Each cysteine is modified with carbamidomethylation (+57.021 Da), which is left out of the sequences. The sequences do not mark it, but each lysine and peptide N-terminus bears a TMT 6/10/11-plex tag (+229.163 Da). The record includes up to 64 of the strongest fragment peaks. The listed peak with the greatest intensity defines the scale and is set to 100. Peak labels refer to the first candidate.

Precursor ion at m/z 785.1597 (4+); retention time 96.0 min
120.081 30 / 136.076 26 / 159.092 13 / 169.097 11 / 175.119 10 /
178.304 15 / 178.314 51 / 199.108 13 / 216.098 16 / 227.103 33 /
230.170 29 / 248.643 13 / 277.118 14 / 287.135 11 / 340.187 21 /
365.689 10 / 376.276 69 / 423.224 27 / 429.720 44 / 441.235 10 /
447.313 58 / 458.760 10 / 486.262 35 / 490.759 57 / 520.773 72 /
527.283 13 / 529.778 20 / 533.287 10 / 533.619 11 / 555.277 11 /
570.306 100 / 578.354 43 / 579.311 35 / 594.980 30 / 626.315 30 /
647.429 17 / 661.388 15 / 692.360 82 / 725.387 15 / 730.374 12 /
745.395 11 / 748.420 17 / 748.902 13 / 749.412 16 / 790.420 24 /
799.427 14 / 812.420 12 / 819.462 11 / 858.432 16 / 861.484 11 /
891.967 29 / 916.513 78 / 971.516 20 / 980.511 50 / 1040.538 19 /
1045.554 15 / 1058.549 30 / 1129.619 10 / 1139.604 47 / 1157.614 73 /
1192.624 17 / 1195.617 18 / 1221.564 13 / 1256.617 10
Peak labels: 120.081 (imm F), 136.076 (imm Y), 169.097 (int PA), 199.108 (int PE-CO), 216.098 (int TN), 227.103 (int PE), 230.170 (intact tag), 277.118 (int FE), 287.135 (int TNA), 340.187 (int PEI), 365.689 (b4^2), 376.276 (y1), 429.720 (b5^2), 441.235 (int PEIT), 447.313 (y2), 458.760 (y7-CH4SO^2), 486.262 (b6^2), 490.759 (y7^2), 520.773 (b7-H2O^2), 529.778 (b7^2), 555.277 (y8^2), 570.306 (b8-H2O^2), 578.354 (y3), 579.311 (b8^2), 626.315 (int PEITNA), 661.388 (y4-CH4SO), 692.360 (b10^2), 725.387 (y4), 730.374 (b4), 748.420 (y5-CH4SO), 748.902 (b11^2), 790.420 (b12-H2O^2), 799.427 (b12^2), 812.420 (y5), 819.462 (y6-CH4SO), 858.432 (b5), 891.967 (b14^2), 916.513 (y7-CH4SO), 971.516 (b6), 980.511 (y7), 1040.538 (y17^2), 1045.554 (y8-CH4SO), 1058.549 (b7), 1129.619 (a8), 1139.604 (b8-H2O), 1157.614 (b8), 1192.624 (y9-CH4SO), 1195.617 (y20-H2O^2), 1256.617 (y9)
Ranked matches:
1. AYHEQLSVPEITNAVFEPASM(ox)MAK	0.95
Mods: oxidation on M21
Calculated mass: 3136.5979 Da
Precursor error: +3.8 ppm
Matched intensity: 85%
Bond coverage: 17 of 23
Order not fixed by the main ion series: A1-E4, P9-E10, N13-A14, P18-A19

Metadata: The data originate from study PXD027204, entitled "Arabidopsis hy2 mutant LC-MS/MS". Origin (species): Arabidopsis thaliana. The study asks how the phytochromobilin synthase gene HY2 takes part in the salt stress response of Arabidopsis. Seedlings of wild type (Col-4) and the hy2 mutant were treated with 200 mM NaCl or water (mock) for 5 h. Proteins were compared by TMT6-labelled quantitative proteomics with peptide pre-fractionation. Experimental condition: strain: Col-4; material: seedlings; genotype: wild type; medium: half-strength Murashige and Skoog, 1% sucrose, agar; fraction: 5. Proteins were cut into peptides with trypsin. Peptides were fragmented with HCD and the spectra were recorded on Orbitrap Fusion Lumos.